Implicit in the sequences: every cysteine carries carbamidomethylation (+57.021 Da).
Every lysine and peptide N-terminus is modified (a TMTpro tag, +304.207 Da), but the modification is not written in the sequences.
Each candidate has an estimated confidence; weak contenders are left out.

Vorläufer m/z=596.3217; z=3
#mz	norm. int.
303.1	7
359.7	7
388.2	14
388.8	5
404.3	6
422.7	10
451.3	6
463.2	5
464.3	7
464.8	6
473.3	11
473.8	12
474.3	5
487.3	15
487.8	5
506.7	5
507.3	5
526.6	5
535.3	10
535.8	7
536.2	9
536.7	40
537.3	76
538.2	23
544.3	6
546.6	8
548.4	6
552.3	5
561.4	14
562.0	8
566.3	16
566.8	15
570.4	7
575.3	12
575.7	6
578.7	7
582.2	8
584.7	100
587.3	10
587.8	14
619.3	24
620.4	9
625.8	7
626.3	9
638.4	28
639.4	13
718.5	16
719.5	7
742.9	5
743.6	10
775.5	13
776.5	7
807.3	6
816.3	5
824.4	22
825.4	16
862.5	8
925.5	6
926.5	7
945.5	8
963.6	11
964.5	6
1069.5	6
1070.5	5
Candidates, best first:
- VSGAVGSTWTPHGAR, 99%
Mods: only the fixed ones
Formula: C72[13C]7H124N22[15N]2O23
Calculated monoisotopic mass: 1785.9447 Da
Matched intensity: 58%
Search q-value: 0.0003
Organism: Streptomyces formicae
Fragment ions: 303.1 y3, 404.3 b1, 473.3 b8-H2O 2+ or b2-H2O, 506.7 y9 2+, 535.3 y10 2+, 537.3 y5, 538.2 y5 iso1, 548.4 b3, 566.3 b9-H2O 2+, 575.3 b9 2+, 584.7 y11 2+, 619.3 b4, 626.3 b10 2+, 638.4 y6, 639.4 y6 iso1, 718.5 b5, 719.5 b5 iso1, 742.9 b12 2+, 775.5 b6, 776.5 b6 iso1, 824.4 y7, 862.5 b7, 925.5 y8, 945.5 b8-H2O, 963.6 b8, 964.5 b8 iso1, 1069.5 y10

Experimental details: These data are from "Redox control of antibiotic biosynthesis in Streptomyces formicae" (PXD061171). Species: Streptomyces formicae. Conditions of this sample: material: whole-cell biomass; medium: SFM agar; time: 5 days growth. Proteolysis: trypsin. Run on Orbitrap Eclipse, fragmented with CID. Expect fragment mass errors of up to 0.5 m/z.